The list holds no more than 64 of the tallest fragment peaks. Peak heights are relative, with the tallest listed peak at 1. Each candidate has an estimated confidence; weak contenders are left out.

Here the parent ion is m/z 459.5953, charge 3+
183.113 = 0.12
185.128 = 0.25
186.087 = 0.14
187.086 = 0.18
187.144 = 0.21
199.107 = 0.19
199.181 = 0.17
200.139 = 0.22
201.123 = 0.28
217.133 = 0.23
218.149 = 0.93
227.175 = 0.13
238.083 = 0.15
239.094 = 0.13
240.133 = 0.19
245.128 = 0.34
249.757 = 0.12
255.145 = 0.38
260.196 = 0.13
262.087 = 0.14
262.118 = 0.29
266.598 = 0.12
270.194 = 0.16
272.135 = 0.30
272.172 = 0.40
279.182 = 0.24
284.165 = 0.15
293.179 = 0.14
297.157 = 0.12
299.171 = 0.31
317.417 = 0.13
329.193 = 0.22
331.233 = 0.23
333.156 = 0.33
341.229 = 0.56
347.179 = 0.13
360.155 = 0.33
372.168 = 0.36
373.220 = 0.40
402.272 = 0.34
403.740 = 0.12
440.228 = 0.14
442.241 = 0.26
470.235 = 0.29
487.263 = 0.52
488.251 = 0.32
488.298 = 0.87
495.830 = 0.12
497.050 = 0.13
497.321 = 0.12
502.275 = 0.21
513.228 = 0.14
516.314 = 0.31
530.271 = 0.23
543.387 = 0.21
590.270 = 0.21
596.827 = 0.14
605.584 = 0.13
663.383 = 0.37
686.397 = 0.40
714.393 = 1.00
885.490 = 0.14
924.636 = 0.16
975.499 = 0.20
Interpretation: AIRFPEFNAIAK
Assignment confidence: 99%
Elemental formula: C65H101N17O16; Intensity explained: 45%; Bond coverage: 9 of 11; Protein: D-alanyl-D-alanine carboxypeptidase (dacA, Q8KCZ2); Stretches of unproven order: A1-I2, A11-K12
Labelled peaks:
- b6, 714.39
- y2, 218.15
- b4, 488.30
- b3, 341.23
- a6, 686.40
- y6, 663.38
- y4, 402.27
- FNA internal, 333.16
- b8(2+), 488.25
- y5, 516.31
- NAI internal, 299.17
- y2-17, 201.12
- b2, 185.13
- RFPE internal, 530.27
- y3, 331.23
- y2-18, 200.14
- b8, 975.50
- y10(2+), 596.83
- b5(2+), 293.18
Another precursor seems to contribute: FSHFAWLNTPR (3+), giving y2 272.17, b3 372.17, y3 373.22, y4 487.26, b5 590.27

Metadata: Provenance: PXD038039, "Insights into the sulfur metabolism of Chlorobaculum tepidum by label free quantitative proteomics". This sample is of Chlorobaculum tepidum TLS origin. Conditions of this sample: material: whole cell lysate; time: 40 hours post incubation. The digestion used trypsin. Fragmentation: HCD.